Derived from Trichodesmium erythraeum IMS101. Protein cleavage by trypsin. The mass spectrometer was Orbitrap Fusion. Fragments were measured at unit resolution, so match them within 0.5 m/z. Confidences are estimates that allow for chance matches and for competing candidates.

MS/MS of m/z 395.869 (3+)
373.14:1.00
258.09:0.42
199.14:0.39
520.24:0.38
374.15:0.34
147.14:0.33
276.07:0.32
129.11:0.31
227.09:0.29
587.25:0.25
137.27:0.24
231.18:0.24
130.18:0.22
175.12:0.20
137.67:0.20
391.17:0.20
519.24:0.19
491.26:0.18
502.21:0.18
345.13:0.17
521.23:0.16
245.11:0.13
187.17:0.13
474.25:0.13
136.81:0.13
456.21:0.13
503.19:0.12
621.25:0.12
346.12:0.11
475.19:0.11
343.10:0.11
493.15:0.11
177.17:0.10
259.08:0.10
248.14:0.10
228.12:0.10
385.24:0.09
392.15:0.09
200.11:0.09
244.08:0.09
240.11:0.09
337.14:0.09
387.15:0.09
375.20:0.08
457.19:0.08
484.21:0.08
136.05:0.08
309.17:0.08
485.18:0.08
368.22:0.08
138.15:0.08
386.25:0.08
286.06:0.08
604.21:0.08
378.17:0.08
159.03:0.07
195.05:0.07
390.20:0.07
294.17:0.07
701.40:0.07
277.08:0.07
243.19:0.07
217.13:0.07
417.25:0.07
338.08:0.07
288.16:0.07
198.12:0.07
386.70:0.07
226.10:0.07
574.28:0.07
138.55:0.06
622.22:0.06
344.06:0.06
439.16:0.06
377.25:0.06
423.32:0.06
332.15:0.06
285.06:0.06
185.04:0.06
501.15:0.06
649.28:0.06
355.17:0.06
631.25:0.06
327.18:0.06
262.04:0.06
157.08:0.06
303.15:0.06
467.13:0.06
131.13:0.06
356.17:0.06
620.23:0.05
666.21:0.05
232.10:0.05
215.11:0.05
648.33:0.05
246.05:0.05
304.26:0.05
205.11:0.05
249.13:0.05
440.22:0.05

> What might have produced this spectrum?
KFNEFFPEK, 99%

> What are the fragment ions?
129.11 y1-H2O, 147.14 y1, 248.14 a2, 258.09 b2-H2O or y2-H2O, 276.07 y2, 355.17 y3-H2O, 373.14 y3, 374.15 y3 M+1, 390.20 b3, 456.21 y7++ or b7++, 519.24 b4, 520.24 y4 or b8++, 666.21 b5

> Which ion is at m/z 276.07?
m/z 276.07 represents y2, namely the last 2 residues (EK), charge 1+.

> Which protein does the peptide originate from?
ThiJ/PfpI (Tery_5019, Q10UZ3), residues 24 to 32.

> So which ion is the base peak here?
m/z 373.14 = y3; the last 3 residues (PEK), charge 1+.